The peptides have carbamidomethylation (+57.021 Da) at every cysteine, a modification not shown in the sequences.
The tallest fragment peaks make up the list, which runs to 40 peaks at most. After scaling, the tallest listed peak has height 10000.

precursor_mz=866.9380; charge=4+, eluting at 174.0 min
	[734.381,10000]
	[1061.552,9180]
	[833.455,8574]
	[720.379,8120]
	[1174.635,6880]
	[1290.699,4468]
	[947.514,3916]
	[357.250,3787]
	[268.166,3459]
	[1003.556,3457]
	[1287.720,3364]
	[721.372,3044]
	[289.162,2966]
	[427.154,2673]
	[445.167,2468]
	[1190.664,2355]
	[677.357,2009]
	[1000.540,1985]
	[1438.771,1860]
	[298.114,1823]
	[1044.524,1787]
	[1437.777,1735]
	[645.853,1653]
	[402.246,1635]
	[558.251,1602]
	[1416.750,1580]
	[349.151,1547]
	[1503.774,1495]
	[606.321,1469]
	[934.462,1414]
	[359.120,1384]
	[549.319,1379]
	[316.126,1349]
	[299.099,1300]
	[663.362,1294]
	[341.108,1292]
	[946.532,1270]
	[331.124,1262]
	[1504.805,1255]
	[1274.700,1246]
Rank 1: (ac)-EGQDSAFSWTDLLLKNNSELLNNLGNFINR (very likely)
Mods: acetylation on the N-terminus; Molecular formula: C152H234N42O51; Theoretical neutral mass: 3463.7008 Da; Precursor error: +6.4 ppm; Explained intensity: 51%; Taxon: Homo sapiens; Measured neutral mass: 3463.723 Da
Fragment annotation:
	[734.381,10000] "unassigned"
	[1061.552,9180] "y9"
	[833.455,8574] "y7"
	[720.379,8120] "y6"
	[1174.635,6880] "y10"
	[1290.699,4468] "unassigned"
	[947.514,3916] "y8"
	[357.250,3787] "unassigned"
	[268.166,3459] "unassigned"
	[1003.556,3457] "unassigned"
	[1287.720,3364] "y11"
	[721.372,3044] "unassigned"
	[289.162,2966] "y2"
	[427.154,2673] "unassigned"
	[445.167,2468] "internal-NNSE"
	[1190.664,2355] "unassigned"
	[677.357,2009] "unassigned"
	[1000.540,1985] "unassigned"
	[1438.771,1860] "unassigned"
	[298.114,1823] "internal-NNS-H2O"
	[1044.524,1787] "y9-NH3"
	[1437.777,1735] "unassigned"
	[645.853,1653] "unassigned"
	[402.246,1635] "y3"
	[558.251,1602] "unassigned"
	[1416.750,1580] "y12"
	[349.151,1547] "unassigned"
	[1503.774,1495] "y13"
	[606.321,1469] "unassigned"
	[934.462,1414] "unassigned"
	[359.120,1384] "unassigned"
	[549.319,1379] "y4"
	[316.126,1349] "internal-NNS"
	[299.099,1300] "unassigned"
	[663.362,1294] "y5"
	[341.108,1292] "unassigned"
	[946.532,1270] "unassigned"
	[331.124,1262] "internal-QDS"
	[1504.805,1255] "unassigned"
	[1274.700,1246] "unassigned"

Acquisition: The material is from Homo sapiens. Recorded for this sample: material: colon mucosa biopsy; clinical group: rheumatoid arthritis, gastrointestinal healthy; method: label-free LC-MS/MS, Q Exactive Plus, positive DDA. Fragmented by HCD.